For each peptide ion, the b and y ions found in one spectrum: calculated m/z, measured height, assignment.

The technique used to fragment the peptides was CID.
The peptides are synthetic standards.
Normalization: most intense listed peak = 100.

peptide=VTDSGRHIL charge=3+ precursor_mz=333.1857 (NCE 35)
(201.123,8) = b(2)|(245.186,2) = y(2)|
(298.187,2) = y(5)^2|(316.150,1) = b(3)|
(341.703,12) = y(6)^2|(377.186,4) = b(7)^2|
(399.217,64) = y(7)^2|(433.728,6) = b(8)^2|
(449.741,100) = y(8)^2

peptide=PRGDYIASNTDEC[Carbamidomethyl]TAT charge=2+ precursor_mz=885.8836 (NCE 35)
(254.161,1) = b(2)|(426.210,22) = b(4)|
(452.181,8) = y(4)|(487.738,2) = b(9)^2|
(538.262,1) = b(10)^2|(581.224,6) = y(5)|
(589.273,28) = b(5)|(595.775,11) = b(11)^2|
(660.297,14) = b(12)^2|(696.250,7) = y(6)|
(702.357,69) = b(6)|(740.312,23) = b(13)^2|
(773.394,100) = b(7)|(790.836,30) = b(14)^2|
(797.298,7) = y(7)|(826.354,83) = b(15)^2|
(837.357,2) = y(15)^2|(860.426,20) = b(8)|
(911.341,4) = y(8)|(974.469,31) = b(9)|
(998.373,14) = y(9)|(1069.410,26) = y(10)|
(1075.517,15) = b(10)|(1182.494,7) = y(11)|
(1190.544,64) = b(11)|(1319.586,44) = b(12)|
(1345.558,7) = y(12)|(1479.617,5) = b(13)|
(1517.606,3) = y(14)|(1580.665,1) = b(14)

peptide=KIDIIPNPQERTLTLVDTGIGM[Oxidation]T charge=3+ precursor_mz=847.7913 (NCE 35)
(324.122,4) = y(3)|(494.228,4) = y(5)|
(583.381,4) = b(5)|(595.276,5) = y(6)|
(652.870,1) = b(11)^2|(697.371,1) = y(13)^2|
(703.394,6) = b(12)^2|(710.303,19) = y(7)|
(759.936,17) = b(13)^2|(794.477,2) = b(7)|
(809.371,10) = y(8)|(810.459,9) = b(14)^2|
(867.001,29) = b(15)^2|(874.448,2) = y(16)^2|
(916.536,100) = b(16)^2|(922.455,3) = y(9)|
(974.049,23) = b(17)^2|(979.996,9) = y(18)^2|
(1023.503,4) = y(10)|(1024.573,26) = b(18)^2|
(1036.538,3) = y(19)^2|(1053.084,15) = b(19)^2|
(1109.626,87) = b(20)^2|(1138.136,24) = b(21)^2|
(1150.594,1) = y(21)^2|(1211.654,4) = b(22)^2

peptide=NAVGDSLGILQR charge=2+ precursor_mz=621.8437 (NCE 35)
(186.087,3) = b(2)|(285.156,29) = b(3)|
(303.178,13) = y(2)|(342.177,3) = b(4)|
(416.262,52) = y(3)|(457.204,7) = b(5)|
(479.769,1) = y(9)^2|(529.346,67) = y(4)|
(544.236,6) = b(6)|(564.822,8) = y(11)^2|
(586.367,62) = y(5)|(657.320,19) = b(7)|
(699.451,13) = y(6)|(714.342,6) = b(8)|
(786.483,17) = y(7)|(827.426,26) = b(9)|
(901.510,11) = y(8)|(940.510,16) = b(10)|
(958.532,100) = y(9)|(1057.600,18) = y(10)|
(1068.568,8) = b(11)

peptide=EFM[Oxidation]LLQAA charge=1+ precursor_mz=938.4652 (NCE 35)
(424.154,3) = b(3)|(515.319,2) = y(5)|
(537.238,7) = b(4)|(650.322,40) = b(5)|
(662.354,4) = y(6)|(778.380,33) = b(6)|
(809.423,4) = y(7)|(849.417,100) = b(7)

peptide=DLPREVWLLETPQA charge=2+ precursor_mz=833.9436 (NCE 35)
(315.166,58) = y(3)|(416.214,37) = y(4)|
(482.272,3) = b(4)|(545.257,22) = y(5)|
(611.315,4) = b(5)|(626.340,1) = b(10)^2|
(658.341,33) = y(6)|(671.362,1) = y(11)^2|
(676.864,5) = b(11)^2|(710.383,29) = b(6)|
(719.888,37) = y(12)^2|(725.390,9) = b(12)^2|
(771.425,30) = y(7)|(776.430,7) = y(13)^2|
(789.420,45) = b(13)^2|(896.462,33) = b(7)|
(957.504,23) = y(8)|(1009.547,55) = b(8)|
(1056.572,3) = y(9)|(1122.631,100) = b(9)|
(1185.615,1) = y(10)|(1251.673,70) = b(10)|
(1352.721,79) = b(11)

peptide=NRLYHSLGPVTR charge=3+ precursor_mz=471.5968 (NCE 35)
(236.648,5) = y(4)^2|(342.682,45) = b(5)^2|
(386.198,70) = b(6)^2|(433.746,65) = y(8)^2|
(442.741,35) = b(7)^2|(529.309,100) = y(5)|
(547.299,25) = b(4)|(642.393,35) = y(6)|
(684.358,20) = b(5)|(729.425,40) = y(7)

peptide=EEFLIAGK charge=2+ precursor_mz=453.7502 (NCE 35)
(204.134,8) = y(2)|(259.092,2) = b(2)|
(275.171,100) = y(3)|(324.708,3) = y(6)^2|
(388.255,49) = y(4)|(389.229,10) = y(7)^2|
(406.161,1) = b(3)|(501.340,44) = y(5)|
(648.408,7) = y(6)

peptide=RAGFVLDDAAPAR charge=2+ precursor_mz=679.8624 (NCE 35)
(343.209,5) = y(3)|(414.246,4) = y(4)|
(414.714,2) = y(8)^2|(432.235,1) = b(4)|
(473.243,3) = b(9)^2|(485.283,100) = y(5)|
(508.762,2) = b(10)^2|(531.304,2) = b(5)|
(557.288,2) = b(11)^2|(566.293,2) = y(11)^2|
(592.807,2) = b(12)^2|(600.310,48) = y(6)|
(601.812,13) = y(12)^2|(644.388,6) = b(6)|
(715.337,4) = y(7)|(759.415,53) = b(7)|
(828.421,3) = y(8)|(874.442,100) = b(8)|
(927.489,3) = y(9)|(945.479,5) = b(9)|
(1016.516,28) = b(10)|(1074.558,1) = y(10)|
(1131.579,5) = y(11)|(1184.606,9) = b(12)|
(1202.616,9) = y(12)

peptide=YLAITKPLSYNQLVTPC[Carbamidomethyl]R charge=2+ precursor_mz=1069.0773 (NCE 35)
(348.192,4) = b(3)|(432.202,4) = y(3)|
(461.276,2) = b(4)|(533.250,7) = y(4)|
(562.324,3) = b(5)|(632.318,2) = y(5)|
(690.419,2) = b(6)|(724.372,2) = y(12)^2|
(745.403,2) = y(6)|(788.419,5) = y(13)^2|
(838.943,4) = y(14)^2|(873.461,1) = y(7)|
(895.485,3) = y(15)^2|(900.555,2) = b(8)|
(931.004,6) = y(16)^2|(987.587,5) = b(9)|
(1150.567,5) = y(9)|(1237.599,7) = y(10)|
(1350.683,2) = y(11)|(1447.736,100) = y(12)|
(1505.836,1) = b(13)|(1575.831,8) = y(13)|
(1604.905,7) = b(14)|(1676.879,10) = y(14)|
(1705.952,5) = b(15)

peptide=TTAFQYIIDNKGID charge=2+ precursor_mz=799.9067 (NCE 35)
(274.140,2) = b(3)|(304.150,2) = y(3)|
(421.208,5) = b(4)|(432.245,6) = y(4)|
(546.288,20) = y(5)|(549.267,9) = b(5)|
(648.335,6) = b(11)^2|(661.315,67) = y(6)|
(663.340,14) = y(11)^2|(676.846,46) = b(12)^2|
(698.859,3) = y(12)^2|(712.330,20) = b(6)|
(733.388,100) = b(13)^2|(749.383,6) = y(13)^2|
(774.399,63) = y(7)|(825.414,20) = b(7)|
(887.483,33) = y(8)|(938.498,23) = b(8)|
(1050.547,35) = y(9)|(1053.525,16) = b(9)|
(1167.568,5) = b(10)|(1178.605,12) = y(10)|
(1295.663,8) = b(11)|(1325.674,11) = y(11)|
(1352.684,25) = b(12)|(1396.711,6) = y(12)

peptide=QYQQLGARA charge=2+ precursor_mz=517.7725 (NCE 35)
(187.611,1) = y(4)^2|(246.156,14) = y(2)|
(292.129,4) = b(2)|(317.193,9) = y(3)|
(372.212,2) = y(7)^2|(374.215,60) = y(4)|
(420.188,14) = b(3)|(453.743,24) = y(8)^2|
(473.249,100) = b(8)^2|(487.299,41) = y(5)|
(548.246,13) = b(4)|(615.357,31) = y(6)|
(661.330,27) = b(5)|(718.352,5) = b(6)|
(743.416,3) = y(7)|(789.389,12) = b(7)